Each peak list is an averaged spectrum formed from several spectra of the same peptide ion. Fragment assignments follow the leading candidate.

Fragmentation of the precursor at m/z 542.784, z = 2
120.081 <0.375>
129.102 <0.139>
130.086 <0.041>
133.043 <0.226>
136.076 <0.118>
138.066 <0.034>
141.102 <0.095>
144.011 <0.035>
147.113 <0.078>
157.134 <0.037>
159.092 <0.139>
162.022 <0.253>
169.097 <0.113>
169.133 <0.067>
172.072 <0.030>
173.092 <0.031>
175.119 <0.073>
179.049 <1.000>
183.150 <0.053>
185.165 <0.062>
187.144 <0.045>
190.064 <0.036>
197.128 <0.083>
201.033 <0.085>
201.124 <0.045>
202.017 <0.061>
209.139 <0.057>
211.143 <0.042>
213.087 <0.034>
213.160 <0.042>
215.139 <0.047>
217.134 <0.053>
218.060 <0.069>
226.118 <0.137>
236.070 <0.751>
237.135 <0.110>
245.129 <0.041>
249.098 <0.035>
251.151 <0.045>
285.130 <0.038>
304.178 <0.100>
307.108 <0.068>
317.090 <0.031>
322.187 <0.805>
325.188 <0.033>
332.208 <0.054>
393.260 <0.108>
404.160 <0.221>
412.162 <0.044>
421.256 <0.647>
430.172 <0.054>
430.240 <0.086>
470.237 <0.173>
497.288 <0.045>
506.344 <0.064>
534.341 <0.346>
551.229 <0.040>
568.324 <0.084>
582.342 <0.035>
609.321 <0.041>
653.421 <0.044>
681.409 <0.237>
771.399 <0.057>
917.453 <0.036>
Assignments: y1 (179.049) | y2 (236.070) | y3 (307.108) | y4 (404.160) | y5 (551.229) | b3 (322.187) | b4 (421.256) | b5 (534.341) | b6 (681.409) | y2-H2O (218.060) | b3-H2O (304.178) | a2 (157.134) | a4 (393.260) | a5 (506.344) | a6 (653.421) | PA-CO internal (141.102) | PA internal (169.097) | VI-CO internal (185.165) | HV-CO internal (209.139) | VI internal (213.160) | FP-CO internal (217.134) | PAG internal (226.118) | HV internal (237.135) | FP internal (245.129) | LH internal (251.151) | HVIF internal (497.288) | imm F (120.081) | imm C(cam) (133.043)
Shortlist:
1. ALHVIFPAGC(cam) 0.99
Mods: carbamidomethylation on C10; Chemical formula: C50H77N13O12S; Explained intensity: 71%; Cleavages seen: 7 of 9; Protein's organism: Escherichia coli; Stretches of unproven order: A1-H3

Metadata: The sample was taken from Escherichia coli. Note that fragmentation was by HCD.